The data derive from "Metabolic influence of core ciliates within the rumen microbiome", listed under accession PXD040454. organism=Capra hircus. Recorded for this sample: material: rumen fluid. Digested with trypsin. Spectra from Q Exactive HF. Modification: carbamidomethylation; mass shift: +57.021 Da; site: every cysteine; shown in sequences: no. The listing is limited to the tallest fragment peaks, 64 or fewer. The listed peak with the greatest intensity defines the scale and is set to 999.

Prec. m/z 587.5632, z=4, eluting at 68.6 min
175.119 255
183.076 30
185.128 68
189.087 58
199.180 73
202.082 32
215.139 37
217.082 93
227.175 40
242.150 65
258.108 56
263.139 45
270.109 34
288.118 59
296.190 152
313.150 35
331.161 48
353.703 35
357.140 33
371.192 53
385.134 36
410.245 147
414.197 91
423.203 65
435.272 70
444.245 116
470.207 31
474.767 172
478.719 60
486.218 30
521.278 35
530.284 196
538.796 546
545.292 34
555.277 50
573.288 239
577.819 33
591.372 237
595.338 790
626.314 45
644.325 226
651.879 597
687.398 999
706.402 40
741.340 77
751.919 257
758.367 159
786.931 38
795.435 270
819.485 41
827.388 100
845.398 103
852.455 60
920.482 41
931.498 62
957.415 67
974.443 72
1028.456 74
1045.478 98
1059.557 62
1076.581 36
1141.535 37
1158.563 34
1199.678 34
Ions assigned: 175.119: y1; 591.372: y4; 296.190: y4^2; 706.402: y5; 353.703: y5^2; 819.485: y6; 410.245: y6^2; 474.767: y7^2; 1076.581: y8; 538.796: y8^2; 595.338: y9^2; 651.879: y10^2; 687.398: y11^2; 751.919: y12^2; 795.435: y13^2; 852.455: y14^2; 331.161: b3; 444.245: b4; 573.288: b5; 644.325: b6; 758.367: b7; 845.398: b8; 423.203: b8^2; 974.443: b9; 1045.478: b10; 1158.563: b11; 931.498: y7-NH3; 1059.557: y8-NH3; 530.284: y8-NH3^2; 313.150: b3-H2O; 555.277: b5-H2O; 626.314: b6-H2O; 741.340: b7-NH3; 827.388: b8-H2O; 414.197: b8-H2O^2; 957.415: b9-NH3; 478.719: b9-H2O^2; 1028.456: b10-NH3; 1141.535: b11-NH3; 545.292: a5; 185.128: int(AL); 189.087: int(SE-CO); 199.180: int(LI-CO); 202.082: int(NS); 217.082: int(SE); 227.175: int(LI); 242.150: int(IQ); 258.108: int(QE); 270.109: int(SEA-H2O); 288.118: int(SEA); 371.192: int(IQE); 486.218: int(QEID)
Sequence: KSDLEANSEALIQEIDFLRR
Probability: 0.99
Modifications: none | Elemental formula: C101H167N29O35 | Monoisotopic mass: 2346.2179 Da | Precursor mass error: +2.4 ppm | Precursor neutral mass: 2346.224 Da | Order taken from the database: K1-D3, F17-R19